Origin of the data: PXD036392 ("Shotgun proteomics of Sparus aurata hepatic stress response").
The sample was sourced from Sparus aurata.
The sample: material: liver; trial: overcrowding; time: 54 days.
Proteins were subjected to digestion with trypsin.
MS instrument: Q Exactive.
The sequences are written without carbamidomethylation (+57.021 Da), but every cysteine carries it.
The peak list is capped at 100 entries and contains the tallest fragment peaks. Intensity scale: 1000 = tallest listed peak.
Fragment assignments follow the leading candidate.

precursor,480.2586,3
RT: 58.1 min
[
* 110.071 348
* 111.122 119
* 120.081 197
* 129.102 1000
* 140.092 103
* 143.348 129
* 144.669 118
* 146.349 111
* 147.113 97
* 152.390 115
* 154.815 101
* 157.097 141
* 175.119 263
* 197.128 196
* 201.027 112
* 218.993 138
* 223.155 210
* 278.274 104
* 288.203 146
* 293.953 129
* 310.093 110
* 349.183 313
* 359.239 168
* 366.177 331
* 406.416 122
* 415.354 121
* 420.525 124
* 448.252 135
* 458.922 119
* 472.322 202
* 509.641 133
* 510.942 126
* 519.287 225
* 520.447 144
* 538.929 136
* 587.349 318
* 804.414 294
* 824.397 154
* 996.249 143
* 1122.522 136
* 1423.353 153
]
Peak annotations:
mz,ion
175.12,y1 +R
349.18,y3 +SS
448.25,y4 +V
519.29,y5 +A
804.41,y8 +VAD
157.10,b2 +GV
129.10,a2
366.18,int EVH
110.07,imm(H)
Plausible peptides:
1. GVEVHIVADAVSSR, probability 0.90
PTMs: none; Mass error: -2.5 ppm; Matched intensity: 40%; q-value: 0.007; Order taken from the database: G1-V2, E3-I6, V7-D9